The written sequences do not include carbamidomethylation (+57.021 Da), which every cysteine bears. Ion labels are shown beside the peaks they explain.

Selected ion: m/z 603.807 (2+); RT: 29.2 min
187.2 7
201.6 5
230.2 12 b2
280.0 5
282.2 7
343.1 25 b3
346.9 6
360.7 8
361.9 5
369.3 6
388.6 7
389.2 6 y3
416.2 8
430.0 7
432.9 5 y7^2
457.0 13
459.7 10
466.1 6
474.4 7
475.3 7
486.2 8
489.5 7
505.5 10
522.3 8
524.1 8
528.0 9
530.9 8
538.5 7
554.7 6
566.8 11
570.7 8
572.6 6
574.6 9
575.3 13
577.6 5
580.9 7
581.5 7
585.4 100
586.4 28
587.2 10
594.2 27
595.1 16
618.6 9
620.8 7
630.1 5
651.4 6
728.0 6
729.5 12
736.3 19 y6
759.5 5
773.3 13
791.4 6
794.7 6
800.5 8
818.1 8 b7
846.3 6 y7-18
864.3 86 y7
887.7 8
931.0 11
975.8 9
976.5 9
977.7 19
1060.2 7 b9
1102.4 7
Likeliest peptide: NDIQEFALEK (99%)
Modifications: none | Molecular formula: C53H83N13O19 | Calculated monoisotopic mass: 1205.5928 Da | Share of listed intensity explained: 23% | Bonds covered: 5 of 9 | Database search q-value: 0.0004 | Source protein: Putative transcriptional regulator (C8U37_1332, A0A2T5I7Z6) | Protein positions: 125-134 | Precursor neutral mass: 1205.599 Da

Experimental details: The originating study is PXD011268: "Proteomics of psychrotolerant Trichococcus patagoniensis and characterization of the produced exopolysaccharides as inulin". The sample comes from Trichococcus patagoniensis. The study examines cold adaptation in the psychrotolerant bacterium Trichococcus patagoniensis, which grows best at 30 °C but can grow below 0 °C and produces exopolysaccharide in the cold. Proteomes of cells grown at 0 °C and 30 °C were compared in quadruplicate cultures. Each sample was split into 4 gel slices, and the exopolysaccharide was characterised. Conditions of this sample: strain: DSM 18806T; material: cells; treatment: growth at 0 °C; extract: French press lysate, in-gel tryptic digest; fraction: gel slice b. Proteolytic enzyme: trypsin. Fragmentation was carried out by CID, with LTQ Orbitrap as the instrument. MS2 resolution: low (0.5 m/z tolerance).